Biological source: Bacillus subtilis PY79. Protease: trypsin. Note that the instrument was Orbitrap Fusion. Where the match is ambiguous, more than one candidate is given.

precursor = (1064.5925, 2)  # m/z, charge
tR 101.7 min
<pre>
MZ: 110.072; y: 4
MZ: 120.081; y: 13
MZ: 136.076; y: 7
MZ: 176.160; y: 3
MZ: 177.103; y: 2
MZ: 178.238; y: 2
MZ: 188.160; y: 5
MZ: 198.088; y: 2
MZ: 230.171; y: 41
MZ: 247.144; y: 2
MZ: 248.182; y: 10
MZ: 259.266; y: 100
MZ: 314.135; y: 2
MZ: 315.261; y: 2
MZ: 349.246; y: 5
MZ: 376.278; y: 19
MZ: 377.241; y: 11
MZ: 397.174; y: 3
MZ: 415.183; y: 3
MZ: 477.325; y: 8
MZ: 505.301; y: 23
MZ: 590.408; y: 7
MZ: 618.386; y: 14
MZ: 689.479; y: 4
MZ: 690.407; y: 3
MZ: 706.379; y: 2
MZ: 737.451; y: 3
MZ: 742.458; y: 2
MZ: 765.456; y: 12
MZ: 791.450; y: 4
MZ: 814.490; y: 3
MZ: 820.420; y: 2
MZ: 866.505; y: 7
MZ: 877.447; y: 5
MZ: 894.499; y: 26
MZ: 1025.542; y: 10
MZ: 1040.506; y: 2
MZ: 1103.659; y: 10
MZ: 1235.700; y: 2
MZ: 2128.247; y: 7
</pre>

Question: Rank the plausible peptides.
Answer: (+229.16)-FQLFEMPSETVLTK(+229.16), firm

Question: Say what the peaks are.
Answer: 230.171 tag ion, 894.499 b5, 505.301 b2, 376.278 y1, 618.386 b3, 120.081 Imm-F, 765.456 b4, 377.241 b1, 1025.542 b6, 1103.659 y8, 477.325 y2, 590.408 y3, 866.505 a5, 349.246 a1, 689.479 y4, 415.183 int PSET, 314.135 int PSE

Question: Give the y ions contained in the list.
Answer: y1, y2, y3, y4 and y8.